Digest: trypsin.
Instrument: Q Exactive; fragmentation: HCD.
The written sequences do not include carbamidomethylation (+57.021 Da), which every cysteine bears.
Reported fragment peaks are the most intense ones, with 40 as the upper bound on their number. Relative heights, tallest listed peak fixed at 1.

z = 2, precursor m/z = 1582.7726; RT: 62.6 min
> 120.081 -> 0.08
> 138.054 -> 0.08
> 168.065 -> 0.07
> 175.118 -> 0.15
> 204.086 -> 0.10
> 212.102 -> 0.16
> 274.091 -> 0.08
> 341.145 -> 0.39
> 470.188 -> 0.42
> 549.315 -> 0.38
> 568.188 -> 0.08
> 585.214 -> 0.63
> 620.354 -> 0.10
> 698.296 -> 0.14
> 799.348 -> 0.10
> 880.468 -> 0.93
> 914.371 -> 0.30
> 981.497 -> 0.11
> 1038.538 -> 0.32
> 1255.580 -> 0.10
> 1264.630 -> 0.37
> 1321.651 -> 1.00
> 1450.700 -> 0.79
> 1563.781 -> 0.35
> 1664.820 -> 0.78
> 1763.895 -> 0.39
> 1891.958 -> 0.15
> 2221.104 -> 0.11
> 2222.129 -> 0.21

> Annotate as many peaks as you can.
y1 +R 175.118, y5 549.315, y6 +A 620.354, y8 +PY 880.468, y10 +GT 1038.538, y12 +PE 1264.630, y13 +G 1321.651, y14 +E 1450.700, y15 +I 1563.781, y16 +T 1664.820, y17 +V 1763.895, y18 +Q 1891.958, y21 +TDL 2221.104, b11-H2O 1255.580, PN internal 212.102, PNE internal 341.145, PNEE internal 470.188, PNEED internal 585.214, PNEEDL internal 698.296, Imm-F 120.081

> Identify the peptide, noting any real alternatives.
VFPNEEDLTDLQVTIEGPEGTPYAGGLFR
P(correct): 0.99